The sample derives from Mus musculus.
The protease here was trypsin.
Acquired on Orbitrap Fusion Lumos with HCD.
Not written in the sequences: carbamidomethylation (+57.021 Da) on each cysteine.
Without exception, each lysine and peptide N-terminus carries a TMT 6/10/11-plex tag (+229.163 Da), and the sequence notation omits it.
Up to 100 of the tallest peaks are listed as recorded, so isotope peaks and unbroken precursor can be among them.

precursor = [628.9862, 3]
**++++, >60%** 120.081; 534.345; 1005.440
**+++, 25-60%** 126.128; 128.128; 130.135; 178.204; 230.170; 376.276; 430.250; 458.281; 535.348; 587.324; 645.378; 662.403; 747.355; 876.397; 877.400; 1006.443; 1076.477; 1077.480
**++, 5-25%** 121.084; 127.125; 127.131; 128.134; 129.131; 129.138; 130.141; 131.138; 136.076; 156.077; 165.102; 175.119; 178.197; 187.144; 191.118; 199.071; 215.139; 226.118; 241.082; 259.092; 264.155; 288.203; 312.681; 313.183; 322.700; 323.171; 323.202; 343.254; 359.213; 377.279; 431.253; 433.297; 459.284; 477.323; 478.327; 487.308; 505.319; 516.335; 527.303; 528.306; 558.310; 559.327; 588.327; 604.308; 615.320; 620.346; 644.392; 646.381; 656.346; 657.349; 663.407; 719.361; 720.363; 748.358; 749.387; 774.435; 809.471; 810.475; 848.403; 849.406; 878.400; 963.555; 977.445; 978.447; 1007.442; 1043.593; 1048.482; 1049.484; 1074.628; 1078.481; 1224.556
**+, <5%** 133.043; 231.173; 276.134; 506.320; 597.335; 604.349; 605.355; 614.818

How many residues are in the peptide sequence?
Length: 12 residues.

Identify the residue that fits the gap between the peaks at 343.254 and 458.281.
The difference is 115.027, which corresponds to aspartate (D), residue mass 115.027.

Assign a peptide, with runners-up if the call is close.
- LDECEEAFQGTK (prob. 0.99)

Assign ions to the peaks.
y3 534.345, F immonium 120.081, b6 1005.440, b6 13C 1006.443, b5 876.397, y1 376.276, b7 13C 1077.480, b7 1076.477, cleaved tag 230.170, b5 13C 877.400, b4 747.355, b3 587.324, tag reporter 126.128, tag reporter 130.135, tag reporter 128.128, y3 13C 535.348, y4 662.403, b2 458.281, y4-17 645.378, y2 477.323, b4 13C 748.358, tag reporter 130.141, a5 848.403, a6 977.445, tag reporter 127.131, y4 13C 663.407, tag reporter 129.131, tag reporter 129.138, tag reporter 128.134, a5 13C 849.406, a6 13C 978.447, y3-18 516.335, b3 13C 588.327, tag reporter 127.125, internal EE-18 241.082, a4 719.361, y4-17 13C 646.381, y1 13C 377.279, F immonium 13C 121.084, tag reporter 131.138, y5 809.471, b2 13C 459.284, internal EE 259.092, b6 13C2 1007.442, a7 1048.482, y4-18 644.392, y5 13C 810.475, y2 13C 478.327, a3 559.327, b7 13C2 1078.481, a4 13C 720.363, y4-18^2 322.700, b1 343.254, b5 13C2 878.400, internal FQ 276.134, C(cam) immonium 133.043, cleaved tag 13C 231.173

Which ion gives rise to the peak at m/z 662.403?
Assignment for m/z 662.403: y4, i.e. the last 4 residues (QGTK), charge 1+.

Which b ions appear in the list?
b1, b2, b3, b4, b5, b6 and b7.

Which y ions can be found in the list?
y1, y2, y3, y4 and y5.

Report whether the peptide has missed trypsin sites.
It has none.